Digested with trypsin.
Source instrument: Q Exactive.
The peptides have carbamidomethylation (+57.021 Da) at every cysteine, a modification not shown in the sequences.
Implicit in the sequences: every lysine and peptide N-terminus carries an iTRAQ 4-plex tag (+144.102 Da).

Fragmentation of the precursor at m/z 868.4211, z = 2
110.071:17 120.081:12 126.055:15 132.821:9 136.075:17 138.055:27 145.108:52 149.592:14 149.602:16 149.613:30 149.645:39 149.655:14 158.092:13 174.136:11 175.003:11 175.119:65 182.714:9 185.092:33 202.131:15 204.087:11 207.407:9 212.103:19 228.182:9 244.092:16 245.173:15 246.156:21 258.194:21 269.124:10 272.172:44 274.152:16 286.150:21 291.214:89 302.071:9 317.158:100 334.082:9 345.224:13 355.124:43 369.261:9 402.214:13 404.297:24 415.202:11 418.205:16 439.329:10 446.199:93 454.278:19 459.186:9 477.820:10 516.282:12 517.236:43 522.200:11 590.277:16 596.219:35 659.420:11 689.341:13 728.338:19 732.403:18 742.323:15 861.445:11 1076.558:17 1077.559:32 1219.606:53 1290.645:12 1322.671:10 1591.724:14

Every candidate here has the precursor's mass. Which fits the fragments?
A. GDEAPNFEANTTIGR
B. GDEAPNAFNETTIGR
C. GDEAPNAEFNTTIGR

A, GDEAPNFEANTTIGR.

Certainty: 99%
Annotation: [(175.119, "y1+"), (345.224, "y3+"), (732.403, "y7+"), (861.445, "y8+"), (1219.606, "y11+"), (1290.645, "y12+"), (202.131, "b1+"), (317.158, "b2+"), (446.199, "b3+"), (517.236, "b4+"), (728.338, "b6+"), (158.092, "y1-NH3+"), (174.136, "a1+"), (418.205, "a3+"), (120.081, "immonium F"), (145.108, "tag ion")]